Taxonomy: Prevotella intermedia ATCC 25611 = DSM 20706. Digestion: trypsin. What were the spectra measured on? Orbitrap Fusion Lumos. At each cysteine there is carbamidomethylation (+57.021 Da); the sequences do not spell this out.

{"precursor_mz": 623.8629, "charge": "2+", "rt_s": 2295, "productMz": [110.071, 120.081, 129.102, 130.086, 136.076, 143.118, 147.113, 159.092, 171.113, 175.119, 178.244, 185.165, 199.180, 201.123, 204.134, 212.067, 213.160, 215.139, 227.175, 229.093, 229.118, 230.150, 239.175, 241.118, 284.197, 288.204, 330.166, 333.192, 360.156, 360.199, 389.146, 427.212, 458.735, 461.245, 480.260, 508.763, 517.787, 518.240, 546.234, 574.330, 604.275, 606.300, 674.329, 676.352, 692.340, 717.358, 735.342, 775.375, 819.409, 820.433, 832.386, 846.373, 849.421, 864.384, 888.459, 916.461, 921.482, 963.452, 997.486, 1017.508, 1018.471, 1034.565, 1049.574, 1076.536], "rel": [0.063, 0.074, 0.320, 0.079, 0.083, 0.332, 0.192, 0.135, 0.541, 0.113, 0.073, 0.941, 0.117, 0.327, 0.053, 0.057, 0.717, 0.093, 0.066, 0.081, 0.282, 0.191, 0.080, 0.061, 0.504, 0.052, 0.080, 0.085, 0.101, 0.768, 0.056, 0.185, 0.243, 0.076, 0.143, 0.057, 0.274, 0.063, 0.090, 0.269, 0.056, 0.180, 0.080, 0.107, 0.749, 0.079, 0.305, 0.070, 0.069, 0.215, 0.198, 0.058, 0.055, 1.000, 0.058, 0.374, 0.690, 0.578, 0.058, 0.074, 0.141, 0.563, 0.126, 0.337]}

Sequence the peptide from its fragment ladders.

For precursor m/z 623.8629 and charge 2+: neutral mass 1245.711 Da.

Stepping through the y ions from the C-terminus, beginning from water plus a proton (19.018):
y1 147.113: +128.095 = K
y2 333.192: +186.079 = W
y3 480.260: +147.068 = F
y5 692.340: +212.080 = tentatively D + P, order unknown
y6 820.433: +128.093 = K
y7 921.482: +101.049 = T
y8 1034.565: +113.083 = L/I
The whole peptide (MH+) lies 212.15 above the last y ion, matching tentatively L/I + V, order unknown

So far the sequence reads (212.15 Da)LTK(212.080 Da)FWK, with masses in place of the unread parts. Each L may be isoleucine.

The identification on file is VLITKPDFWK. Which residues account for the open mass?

212.15 Da is VL, whose residues add up to 212.152.
212.080 Da is PD, whose residues add up to 212.080.
Its calculated mass is 1245.712 Da, and the precursor gives 1245.711.

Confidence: confident
Ions assigned: y1 (147.113), y2 (333.192), y3 (480.260), y5 (692.340), y6 (820.433), y7 (921.482), y7²⁺ (461.245), y8 (1034.565), y8²⁺ (517.787), y9²⁺ (574.330), b2 (213.160), y1-H2O (129.102), y1-NH3 (130.086), y5-H2O (674.329), a2 (185.165), int. PDF (360.156), int. PDFW (546.234), Imm-F (120.081), Imm-W (159.092)